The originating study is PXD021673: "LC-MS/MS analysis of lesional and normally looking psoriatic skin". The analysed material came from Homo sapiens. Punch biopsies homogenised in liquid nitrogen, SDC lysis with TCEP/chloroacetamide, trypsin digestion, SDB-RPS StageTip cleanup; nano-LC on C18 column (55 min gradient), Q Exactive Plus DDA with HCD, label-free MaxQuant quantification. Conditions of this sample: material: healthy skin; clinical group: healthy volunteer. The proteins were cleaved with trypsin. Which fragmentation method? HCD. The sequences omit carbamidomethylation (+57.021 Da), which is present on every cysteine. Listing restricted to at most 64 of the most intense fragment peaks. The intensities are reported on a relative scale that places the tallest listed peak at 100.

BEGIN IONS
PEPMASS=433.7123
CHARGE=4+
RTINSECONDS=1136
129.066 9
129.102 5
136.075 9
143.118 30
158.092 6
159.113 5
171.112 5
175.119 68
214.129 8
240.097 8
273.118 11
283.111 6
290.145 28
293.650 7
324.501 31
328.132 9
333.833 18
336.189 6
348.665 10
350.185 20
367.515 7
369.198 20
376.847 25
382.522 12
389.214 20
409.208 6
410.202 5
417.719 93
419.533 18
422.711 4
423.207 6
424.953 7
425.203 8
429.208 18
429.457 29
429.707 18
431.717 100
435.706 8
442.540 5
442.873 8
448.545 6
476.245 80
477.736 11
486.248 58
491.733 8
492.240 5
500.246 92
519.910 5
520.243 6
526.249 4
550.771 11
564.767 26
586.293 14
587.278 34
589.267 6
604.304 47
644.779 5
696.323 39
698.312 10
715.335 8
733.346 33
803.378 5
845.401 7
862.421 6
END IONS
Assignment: RGGRQGSYHEQSVDR (99%)
PTMs: none; Calculated monoisotopic mass: 1730.8197 Da; Precursor error: +0.2 ppm; Backbone bonds with an ion: 10 of 14; Source protein: Filaggrin (FLG, P20930); Precursor neutral mass: 1730.820 Da
Marked peaks:
136.075  immonium Y
158.092  y1-NH3
175.119  y1
214.129  b2
273.118  y2-NH3
290.145  y2
293.650  y5-H2O(2+)
333.833  b9(3+)
350.185  b7(2+)
376.847  b10(3+)
389.214  y3
419.533  b11(3+)
422.711  b8-H2O(2+)
423.207  b8-NH3(2+)
429.208  parent-H2O(4+)
429.457  parent-NH3(4+)
429.707  parent-NH3(4+) M+1
431.717  b8(2+)
435.706  y7(2+)
448.545  b12(3+)
476.245  y4
491.733  b9-NH3(2+)
500.246  b9(2+)
519.910  b14(3+)
520.243  b14(3+) M+1
564.767  b10(2+)
586.293  y5-H2O
587.278  y5-NH3
589.267  y10(2+)
604.304  y5
644.779  y11-NH3(2+)
715.335  y6-H2O
733.346  y6
845.401  b8-NH3
862.421  b8